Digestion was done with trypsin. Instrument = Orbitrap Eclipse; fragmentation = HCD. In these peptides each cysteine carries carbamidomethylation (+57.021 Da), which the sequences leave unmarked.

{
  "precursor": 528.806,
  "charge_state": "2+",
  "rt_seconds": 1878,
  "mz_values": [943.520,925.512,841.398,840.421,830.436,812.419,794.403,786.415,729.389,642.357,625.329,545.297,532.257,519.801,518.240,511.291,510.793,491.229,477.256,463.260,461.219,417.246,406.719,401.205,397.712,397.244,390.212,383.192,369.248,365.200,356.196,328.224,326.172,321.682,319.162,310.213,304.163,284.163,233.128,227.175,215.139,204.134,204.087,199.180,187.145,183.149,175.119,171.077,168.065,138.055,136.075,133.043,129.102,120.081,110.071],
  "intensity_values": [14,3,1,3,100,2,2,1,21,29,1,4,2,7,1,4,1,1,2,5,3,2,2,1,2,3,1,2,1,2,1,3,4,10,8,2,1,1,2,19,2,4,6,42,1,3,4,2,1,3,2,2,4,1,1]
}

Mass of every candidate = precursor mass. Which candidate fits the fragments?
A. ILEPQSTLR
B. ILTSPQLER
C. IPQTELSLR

The answer is B. Matching the b and y ions to the spectrum gives 4 for A, 11 for B and 2 for C.

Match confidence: near certain, 99%
Fragment matches:
175.119	y(1)+
187.145	LT-CO internal
199.180	a(2)+
215.139	LT internal
227.175	b(2)+
304.163	y(2)+
310.213	b(3)-H2O+
321.682	y(5)++
328.224	b(3)+
356.196	y(6)-H2O++
365.200	y(6)++
397.244	b(4)-H2O+
406.719	y(7)-H2O++
417.246	y(3)+
463.260	y(8)-H2O++
519.801	p-H2O++
625.329	y(5)-NH3+
642.357	y(5)+
729.389	y(6)+
812.419	y(7)-H2O+
830.436	y(7)+
925.512	y(8)-H2O+
943.520	y(8)+